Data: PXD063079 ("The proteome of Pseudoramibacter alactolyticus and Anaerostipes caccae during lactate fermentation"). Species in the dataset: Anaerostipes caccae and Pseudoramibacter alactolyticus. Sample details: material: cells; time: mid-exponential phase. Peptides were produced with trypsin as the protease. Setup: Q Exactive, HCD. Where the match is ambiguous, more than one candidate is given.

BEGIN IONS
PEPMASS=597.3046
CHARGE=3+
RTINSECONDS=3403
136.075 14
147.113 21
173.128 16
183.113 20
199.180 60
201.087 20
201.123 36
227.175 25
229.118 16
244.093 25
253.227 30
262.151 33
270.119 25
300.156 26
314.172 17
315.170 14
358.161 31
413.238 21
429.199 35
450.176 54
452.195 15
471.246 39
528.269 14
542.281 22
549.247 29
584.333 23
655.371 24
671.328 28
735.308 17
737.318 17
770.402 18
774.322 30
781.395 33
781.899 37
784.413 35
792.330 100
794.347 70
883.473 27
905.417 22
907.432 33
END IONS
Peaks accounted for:
262.151,y2
452.195,y4
737.318,y7
794.347,y8
907.432,y9
227.175,b2
471.246,b4
584.333,b5
655.371,b6
784.413,b7
883.473,b8
199.180,a2
244.093,int GGE
300.156,int DLA
314.172,int LAE
358.161,int LED
413.238,int LAEV
429.199,int EDLA
Likeliest peptide: ILEDLAEVLGGEVSCSR
Estimated probability: 99%
Formula: C75H128N20O28S | Theoretical neutral mass: 1788.8928 Da | Bond coverage: 10 of 16 | Protein match: Electron transfer flavoprotein FAD-binding domain protein (etfA, B0M9M9) | Protein's organism: Anaerostipes caccae